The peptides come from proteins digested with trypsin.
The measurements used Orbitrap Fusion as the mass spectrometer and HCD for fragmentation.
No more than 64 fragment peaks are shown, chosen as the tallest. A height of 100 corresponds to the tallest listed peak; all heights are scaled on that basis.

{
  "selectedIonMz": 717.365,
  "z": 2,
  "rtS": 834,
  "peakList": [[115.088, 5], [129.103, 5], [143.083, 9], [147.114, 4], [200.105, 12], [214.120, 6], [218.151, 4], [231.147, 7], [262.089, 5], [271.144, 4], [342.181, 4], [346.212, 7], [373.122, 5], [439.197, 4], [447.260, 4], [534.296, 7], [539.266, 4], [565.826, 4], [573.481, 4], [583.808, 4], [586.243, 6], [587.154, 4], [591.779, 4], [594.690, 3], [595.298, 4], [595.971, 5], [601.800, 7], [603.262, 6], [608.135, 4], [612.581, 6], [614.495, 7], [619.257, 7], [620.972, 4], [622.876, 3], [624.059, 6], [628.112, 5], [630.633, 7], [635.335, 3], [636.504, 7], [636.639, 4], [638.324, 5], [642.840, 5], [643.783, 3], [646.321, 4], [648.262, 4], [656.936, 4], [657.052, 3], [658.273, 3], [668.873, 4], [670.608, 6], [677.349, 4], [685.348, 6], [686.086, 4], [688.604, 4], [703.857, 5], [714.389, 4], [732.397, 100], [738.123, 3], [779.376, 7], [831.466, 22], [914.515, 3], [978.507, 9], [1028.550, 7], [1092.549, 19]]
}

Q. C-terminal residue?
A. K (lysine).

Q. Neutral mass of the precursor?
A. Using (m/z − 1.00728) × 2, the mass is 1432.715 Da.

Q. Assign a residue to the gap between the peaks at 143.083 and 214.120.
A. The spacing comes out at 71.037. That corresponds to alanine (A), residue mass 71.037.

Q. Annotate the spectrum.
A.
y1	147.114
y2	218.151
y4	346.212
y5	447.260
y6	534.296
y7	635.335
y8	732.397
y9	831.466
y10	978.507
y11	1092.549
y13++	646.321
b2	143.083
b3	214.120
b4	342.181
b6	603.262
y1-H2O	129.103
y8-H2O	714.389
y11-CH4SO	1028.550
y12-H2O++	601.800
b5-NH3	439.197
b6-CH4SO	539.266
b6-NH3	586.243
a2	115.088
internal AQ	200.105
internal NM(+15.99)	262.089
internal AAQ	271.144

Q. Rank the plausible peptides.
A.
1. AAAQNM(+15.99)VPTSTGAAK	confident